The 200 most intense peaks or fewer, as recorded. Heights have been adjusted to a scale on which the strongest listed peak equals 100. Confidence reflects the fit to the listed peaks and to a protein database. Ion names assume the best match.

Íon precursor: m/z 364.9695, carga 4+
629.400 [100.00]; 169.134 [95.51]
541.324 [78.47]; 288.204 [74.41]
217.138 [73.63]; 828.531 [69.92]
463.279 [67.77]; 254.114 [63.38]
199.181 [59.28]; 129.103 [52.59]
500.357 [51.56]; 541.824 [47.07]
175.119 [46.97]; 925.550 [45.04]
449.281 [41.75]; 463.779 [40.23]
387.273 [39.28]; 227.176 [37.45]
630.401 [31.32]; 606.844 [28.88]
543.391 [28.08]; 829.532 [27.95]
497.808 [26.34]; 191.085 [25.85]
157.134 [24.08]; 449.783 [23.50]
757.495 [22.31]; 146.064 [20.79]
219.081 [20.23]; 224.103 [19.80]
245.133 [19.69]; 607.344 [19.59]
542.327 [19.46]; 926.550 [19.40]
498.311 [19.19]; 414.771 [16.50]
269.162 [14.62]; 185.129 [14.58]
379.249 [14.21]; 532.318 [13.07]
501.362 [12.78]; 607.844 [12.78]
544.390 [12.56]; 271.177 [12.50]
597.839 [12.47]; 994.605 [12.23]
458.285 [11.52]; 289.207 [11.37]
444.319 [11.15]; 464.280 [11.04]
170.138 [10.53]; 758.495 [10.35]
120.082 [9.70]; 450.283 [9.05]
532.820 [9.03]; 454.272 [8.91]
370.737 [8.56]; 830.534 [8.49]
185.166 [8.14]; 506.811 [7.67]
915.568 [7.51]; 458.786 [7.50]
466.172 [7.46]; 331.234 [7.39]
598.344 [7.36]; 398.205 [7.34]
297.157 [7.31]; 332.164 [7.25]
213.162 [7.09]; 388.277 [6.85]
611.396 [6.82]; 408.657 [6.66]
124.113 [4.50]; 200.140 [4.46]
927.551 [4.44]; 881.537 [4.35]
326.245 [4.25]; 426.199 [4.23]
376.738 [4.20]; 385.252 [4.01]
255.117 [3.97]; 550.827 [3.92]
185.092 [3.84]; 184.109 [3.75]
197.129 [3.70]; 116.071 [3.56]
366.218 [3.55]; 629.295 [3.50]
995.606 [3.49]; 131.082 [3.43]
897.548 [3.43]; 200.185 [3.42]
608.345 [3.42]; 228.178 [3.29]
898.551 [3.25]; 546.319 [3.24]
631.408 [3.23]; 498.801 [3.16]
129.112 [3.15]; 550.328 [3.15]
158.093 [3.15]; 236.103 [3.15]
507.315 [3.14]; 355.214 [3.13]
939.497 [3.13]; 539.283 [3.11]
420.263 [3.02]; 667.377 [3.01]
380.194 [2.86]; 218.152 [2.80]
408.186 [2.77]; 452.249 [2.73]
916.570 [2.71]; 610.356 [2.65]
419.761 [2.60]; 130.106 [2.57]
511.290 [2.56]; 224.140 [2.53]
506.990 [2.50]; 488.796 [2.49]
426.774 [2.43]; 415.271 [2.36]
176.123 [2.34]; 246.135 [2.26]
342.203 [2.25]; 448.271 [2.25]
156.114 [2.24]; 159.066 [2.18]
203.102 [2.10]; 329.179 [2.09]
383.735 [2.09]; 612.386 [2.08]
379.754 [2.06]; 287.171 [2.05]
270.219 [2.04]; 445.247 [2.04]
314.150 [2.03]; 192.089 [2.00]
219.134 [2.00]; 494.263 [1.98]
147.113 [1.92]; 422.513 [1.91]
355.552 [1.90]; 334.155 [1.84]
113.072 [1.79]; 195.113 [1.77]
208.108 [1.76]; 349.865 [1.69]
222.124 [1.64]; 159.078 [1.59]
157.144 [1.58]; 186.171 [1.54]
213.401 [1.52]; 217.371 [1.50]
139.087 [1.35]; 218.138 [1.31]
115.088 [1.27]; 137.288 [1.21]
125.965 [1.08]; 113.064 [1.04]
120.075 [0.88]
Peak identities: {"175.119": "y1 +R", "288.204": "y2 +L", "387.273": "y3 +V", "500.357": "y4 +L", "629.400": "y5 +E", "757.495": "y6 +K", "379.249": "y6++", "828.531": "y7 +A", "414.771": "y7++", "915.568": "y8 +S", "458.285": "y8++", "506.811": "y9++ +P", "550.328": "y10++ +S", "227.176": "b2 +IL", "445.247": "b4 +MS", "158.093": "y1-NH3", "271.177": "y2-NH3", "370.737": "y6-NH3++", "897.548": "y8-H2O", "449.281": "y8-H2O++", "994.605": "y9-H2O", "497.808": "y9-H2O++", "541.324": "y10-H2O++", "606.844": "y11-H2O++", "939.497": "b9-H2O", "199.181": "a2", "131.082": "internal SA-CO", "159.078": "internal SA", "185.092": "internal SP", "185.166": "internal LV-CO", "191.085": "internal MS-CO", "200.140": "internal AK", "213.162": "internal LV", "217.138": "internal LM-CO", "219.081": "internal MS", "245.133": "internal LM", "269.162": "internal SAK-H2O", "287.171": "internal SAK", "326.245": "internal LVL", "332.164": "internal LMS", "342.203": "internal ELV", "176.123": "y1 13C", "186.171": "internal LV-CO 13C", "192.089": "internal MS-CO 13C", "200.185": "a2 13C", "218.138": "internal LM-CO 13C", "228.178": "b2 13C", "246.135": "internal LM 13C", "289.207": "y2 13C", "379.754": "y6++ 13C", "388.277": "y3 13C", "415.271": "y7++ 13C", "449.783": "y8-H2O++ 13C", "450.283": "y8-H2O++ 13C2", "458.786": "y8++ 13C", "498.311": "y9-H2O++ 13C", "501.362": "y4 13C", "507.315": "y9++ 13C", "541.824": "y10-H2O++ 13C", "542.327": "y10-H2O++ 13C2", "550.827": "y10++ 13C", "607.344": "y11-H2O++ 13C", "607.844": "y11-H2O++ 13C2", "608.345": "y11-H2O++ 13C3", "630.401": "y5 13C", "631.408": "y5 13C2", "758.495": "y6 13C", "829.532": "y7 13C", "830.534": "y7 13C2", "898.551": "y8-H2O 13C", "916.570": "y8 13C", "995.606": "y9-H2O 13C"}
Sequence: ILMSPSAKELVLR (confidence 0.99)
Molecular formula: C65H117N17O18S
Theoretical neutral mass: 1455.8483 Da
Precursor mass error: +0.4 ppm
Protein match: Inositol polyphosphate-5-phosphatase A (INPP5A, Q14642)
Neutral mass: 1455.849 Da
Stretches of unproven order: none

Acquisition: The sample analysed here came from Homo sapiens. Proteins were subjected to digestion with trypsin. The peptide ions were fragmented by HCD.